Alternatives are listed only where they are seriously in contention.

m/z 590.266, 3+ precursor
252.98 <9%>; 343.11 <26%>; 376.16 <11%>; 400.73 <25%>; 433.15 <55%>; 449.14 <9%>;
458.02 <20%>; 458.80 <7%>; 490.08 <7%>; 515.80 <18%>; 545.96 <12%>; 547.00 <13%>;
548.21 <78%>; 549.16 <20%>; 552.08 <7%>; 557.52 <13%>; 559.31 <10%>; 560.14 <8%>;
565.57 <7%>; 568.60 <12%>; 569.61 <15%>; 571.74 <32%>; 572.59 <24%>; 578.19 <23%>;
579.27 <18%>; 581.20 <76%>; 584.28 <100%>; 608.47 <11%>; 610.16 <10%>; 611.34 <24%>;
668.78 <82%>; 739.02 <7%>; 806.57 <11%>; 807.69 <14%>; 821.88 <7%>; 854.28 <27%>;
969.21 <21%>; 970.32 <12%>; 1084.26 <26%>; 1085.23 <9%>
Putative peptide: (+229.16)-YC(+57.02)GEDDDHDGK(+229.16) [99%]
Modified residues: a TMT 6/10/11-plex tag on the N-terminus, carbamidomethylation on C2 and a TMT 6/10/11-plex tag on K11
Formula: C67[13C]8H111N17[15N]2O28S
Source protein: Uncharacterized protein YGR111W (YGR111W, P53265)
Residues: 203-213
Organism: Saccharomyces cerevisiae
Order not fixed by the main ion series: Y1-C2
Peaks accounted for:
584.28 p-H2O+++
668.78 b9++
548.21 y3
433.15 y2
854.28 b5
1084.26 b7
343.11 y4++
400.73 y5++
611.34 b8++
969.21 b6
458.02 y6++
549.16 y3 M+1
515.80 y7++
970.32 b6 M+1
608.47 y9++
376.16 y1
610.16 b3
1085.23 b7 M+1
449.14 y6-H2O++
739.02 b4

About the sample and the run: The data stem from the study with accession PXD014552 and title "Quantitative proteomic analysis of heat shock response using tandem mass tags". In terms of species, the sample is from Saccharomyces cerevisiae. Yeast proteome changes during the heat shock response were quantified with TMT 2-plex labelling to assess the precision of peptide-level quantitation using multinotch MS3. Each labelled mix combines two conditions, was fractionated by basic-pH reversed-phase chromatography, and was analysed as a series of fractions; three such experiments were run. Recorded for this sample: run type: fraction series; method: TMT 2-plex, multinotch SPS-MS3, Orbitrap Fusion; fraction: fraction 9. The fragment scans are low resolution (about ±0.5 m/z).